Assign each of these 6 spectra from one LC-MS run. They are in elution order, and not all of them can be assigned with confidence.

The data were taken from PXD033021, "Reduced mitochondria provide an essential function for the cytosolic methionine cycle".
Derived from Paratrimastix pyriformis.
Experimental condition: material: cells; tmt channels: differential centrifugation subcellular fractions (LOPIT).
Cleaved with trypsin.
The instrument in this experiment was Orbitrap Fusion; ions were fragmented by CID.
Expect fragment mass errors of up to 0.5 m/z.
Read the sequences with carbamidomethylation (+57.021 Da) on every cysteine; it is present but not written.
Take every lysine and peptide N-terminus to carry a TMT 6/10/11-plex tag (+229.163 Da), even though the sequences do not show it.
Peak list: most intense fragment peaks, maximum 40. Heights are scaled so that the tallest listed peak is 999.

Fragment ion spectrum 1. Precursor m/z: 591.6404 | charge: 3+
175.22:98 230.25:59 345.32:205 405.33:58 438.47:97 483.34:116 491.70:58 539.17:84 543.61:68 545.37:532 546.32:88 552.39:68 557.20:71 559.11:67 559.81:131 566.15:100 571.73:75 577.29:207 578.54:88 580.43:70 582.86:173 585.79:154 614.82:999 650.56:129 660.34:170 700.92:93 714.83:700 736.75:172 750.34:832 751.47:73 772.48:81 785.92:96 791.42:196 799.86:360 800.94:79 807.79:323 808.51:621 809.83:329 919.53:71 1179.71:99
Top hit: AHRPYQMDAEAVR, probability 99%
Monoisotopic mass: 1771.8991 Da
Share of listed intensity explained: 61%
Bonds covered: 11 of 12
Taxon: Paratrimastix pyriformis
Precursor neutral mass: 1771.899 Da
Marked peaks: {"y1": 175.22, "y3": 345.32, "y5": 545.37, "y6": 660.34, "y7": 791.42, "y8": 919.53, "y10": 1179.71, "y12^2": 736.75, "b2": 438.47, "b7^2": 557.20, "b8^2": 614.82, "b9^2": 650.56, "b10^2": 714.83, "b11^2": 750.34, "b12^2": 799.86, "parent-18^3": 585.79, "y5+i": 546.32}

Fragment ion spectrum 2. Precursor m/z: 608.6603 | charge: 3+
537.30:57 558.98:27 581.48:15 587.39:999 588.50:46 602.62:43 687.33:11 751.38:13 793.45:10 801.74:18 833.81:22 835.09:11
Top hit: KQWGDCM(ox)VAVR, probability 60% / another sequence or form, probability 40%
Precursor neutral mass: 1822.959 Da
Marked peaks: {"y6": 751.38, "b1": 587.39, "b5^2": 537.30, "parent-18^3": 602.62, "b1+i": 588.50}

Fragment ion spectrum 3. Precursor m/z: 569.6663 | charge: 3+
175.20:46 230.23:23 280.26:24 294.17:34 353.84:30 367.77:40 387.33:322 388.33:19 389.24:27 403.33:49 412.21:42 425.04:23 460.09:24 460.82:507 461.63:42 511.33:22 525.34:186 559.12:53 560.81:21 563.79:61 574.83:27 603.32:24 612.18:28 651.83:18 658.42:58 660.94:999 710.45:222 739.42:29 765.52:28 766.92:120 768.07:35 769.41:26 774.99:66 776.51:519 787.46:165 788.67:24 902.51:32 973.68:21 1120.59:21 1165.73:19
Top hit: KFADEVGDVLR, probability 99%
Monoisotopic mass: 1705.9769 Da
Share of listed intensity explained: 74%
Bonds covered: 10 of 10
Taxon: Paratrimastix pyriformis
Precursor neutral mass: 1705.977 Da
Marked peaks: {"y1": 175.20, "y3": 387.33, "y5^2": 280.26, "y6": 658.42, "y7": 787.46, "y8": 902.51, "y9": 973.68, "y10": 1120.59, "y10^2": 560.81, "b1^2": 294.17, "b2^2": 367.77, "b3^2": 403.33, "b4^2": 460.82, "b5^2": 525.34, "b6^2": 574.83, "b7^2": 603.32, "b8^2": 660.94, "b9^2": 710.45, "b10^2": 766.92, "y7-18": 769.41, "parent-18^3": 563.79, "y3+i": 388.33}

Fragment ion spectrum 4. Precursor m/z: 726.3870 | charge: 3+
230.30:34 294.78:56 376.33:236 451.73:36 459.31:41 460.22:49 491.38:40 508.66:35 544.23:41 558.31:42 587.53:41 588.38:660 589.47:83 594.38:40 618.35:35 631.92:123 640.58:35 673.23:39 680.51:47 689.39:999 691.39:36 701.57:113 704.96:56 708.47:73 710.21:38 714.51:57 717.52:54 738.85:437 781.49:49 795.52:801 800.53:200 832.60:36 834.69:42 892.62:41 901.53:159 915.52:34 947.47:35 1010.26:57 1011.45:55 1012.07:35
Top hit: EEREENVFDVLPDK, probability 99%
Monoisotopic mass: 2176.1418 Da
Share of listed intensity explained: 79%
Bonds covered: 7 of 13
Taxon: Paratrimastix pyriformis
Precursor neutral mass: 2176.139 Da
Marked peaks: {"y1": 376.33, "y2": 491.38, "y3": 588.38, "y3^2": 294.78, "y4": 701.57, "y5": 800.53, "y6": 915.52, "b5^2": 451.73, "b8^2": 631.92, "b9^2": 689.39, "b10^2": 738.85, "b11^2": 795.52, "b13^2": 901.53, "a2": 460.22, "y3+i": 589.47}

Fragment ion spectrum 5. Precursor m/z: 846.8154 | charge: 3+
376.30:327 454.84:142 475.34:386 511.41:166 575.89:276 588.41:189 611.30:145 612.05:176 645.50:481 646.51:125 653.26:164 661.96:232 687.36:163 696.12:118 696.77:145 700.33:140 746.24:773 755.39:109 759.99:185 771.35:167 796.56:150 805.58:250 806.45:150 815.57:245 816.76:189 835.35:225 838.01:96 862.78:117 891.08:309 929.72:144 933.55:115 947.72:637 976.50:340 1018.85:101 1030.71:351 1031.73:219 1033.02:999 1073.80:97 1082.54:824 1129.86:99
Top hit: DAINGAHIEATSVTNGLGIVK, probability 99%
Monoisotopic mass: 2537.4219 Da
Share of listed intensity explained: 74%
Bonds covered: 15 of 20
Taxon: Paratrimastix pyriformis
Precursor neutral mass: 2537.424 Da
Marked peaks: {"y1": 376.30, "y2": 475.34, "y3": 588.41, "y4": 645.50, "y6": 815.57, "y7": 929.72, "y8": 1030.71, "y9": 1129.86, "b5": 700.33, "b6": 771.35, "b7^2": 454.84, "b9^2": 575.89, "b10^2": 611.30, "b11^2": 661.96, "b13^2": 755.39, "b14^2": 805.58, "b15^2": 862.78, "b16^2": 891.08, "b17^2": 947.72, "b18^2": 976.50, "b19^2": 1033.02, "b20^2": 1082.54, "b14-18^2": 796.56, "b8^2 or b3-18": 511.41, "y4+i": 646.51, "y8+i": 1031.73}

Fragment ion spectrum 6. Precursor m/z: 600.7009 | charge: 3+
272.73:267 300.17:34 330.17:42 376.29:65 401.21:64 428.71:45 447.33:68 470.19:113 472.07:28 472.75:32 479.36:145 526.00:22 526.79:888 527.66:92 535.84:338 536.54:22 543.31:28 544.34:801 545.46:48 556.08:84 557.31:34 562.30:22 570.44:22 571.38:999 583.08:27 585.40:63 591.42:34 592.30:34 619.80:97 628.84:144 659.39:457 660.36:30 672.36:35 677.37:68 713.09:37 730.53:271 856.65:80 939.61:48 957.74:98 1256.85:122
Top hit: ELISLATLADPAK, probability 99%
Monoisotopic mass: 1799.0810 Da
Share of listed intensity explained: 92%
Bonds covered: 9 of 12
Taxon: Paratrimastix pyriformis
Precursor neutral mass: 1799.081 Da
Marked peaks: {"y1": 376.29, "y2": 447.33, "y3": 544.34, "y3^2": 272.73, "y4": 659.39, "y4^2": 330.17, "y5": 730.53, "y7^2": 472.75, "b3": 585.40, "b4": 672.36, "b6": 856.65, "b6^2": 428.71, "b7": 957.74, "b7^2": 479.36, "b8^2": 535.84, "b9^2": 571.38, "b10": 1256.85, "b10^2": 628.84, "b11^2": 677.37, "y9-18^2": 556.08, "b7-18": 939.61, "b7-18^2": 470.19, "b8-18^2": 526.79, "b9-18^2": 562.30, "b10-18^2": 619.80, "y3+i": 545.46, "y4+i": 660.36}